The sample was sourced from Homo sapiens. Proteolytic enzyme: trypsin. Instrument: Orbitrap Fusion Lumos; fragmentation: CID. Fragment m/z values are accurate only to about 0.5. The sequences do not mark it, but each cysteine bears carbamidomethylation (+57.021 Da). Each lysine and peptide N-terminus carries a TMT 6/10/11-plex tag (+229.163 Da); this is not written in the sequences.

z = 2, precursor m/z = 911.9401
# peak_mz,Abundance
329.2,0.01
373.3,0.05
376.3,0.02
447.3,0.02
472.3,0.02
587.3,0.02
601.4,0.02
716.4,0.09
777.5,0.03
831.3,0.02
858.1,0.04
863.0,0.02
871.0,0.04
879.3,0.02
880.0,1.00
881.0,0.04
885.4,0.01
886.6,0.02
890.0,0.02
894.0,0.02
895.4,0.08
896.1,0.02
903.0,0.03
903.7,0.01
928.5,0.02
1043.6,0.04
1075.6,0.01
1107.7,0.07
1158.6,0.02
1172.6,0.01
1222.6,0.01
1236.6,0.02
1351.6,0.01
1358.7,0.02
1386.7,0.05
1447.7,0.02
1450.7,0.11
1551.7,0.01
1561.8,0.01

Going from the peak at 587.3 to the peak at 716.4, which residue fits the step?
The two peaks differ by 129.1; this matches glutamate (E), residue mass 129.0.

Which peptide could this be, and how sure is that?
LEEM[+15.9949]FPDEVDTPR
Probability: 99%

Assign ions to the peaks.
1450.7 b(10); 716.4 y(6); 895.4 b(5); 1107.7 b(7); 373.3 y(3); 903.0 parent-H2O++; 601.4 b(3); 928.5 y(8); 1236.6 b(8); 587.3 y(5); 472.3 b(2)

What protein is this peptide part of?
Pre-rRNA-processing protein TSR1 homolog (TSR1, Q2NL82), residues 480 to 492.

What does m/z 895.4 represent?
For m/z 895.4, the assignment is b(5): the first 5 residues (LEEMF), charge 1+.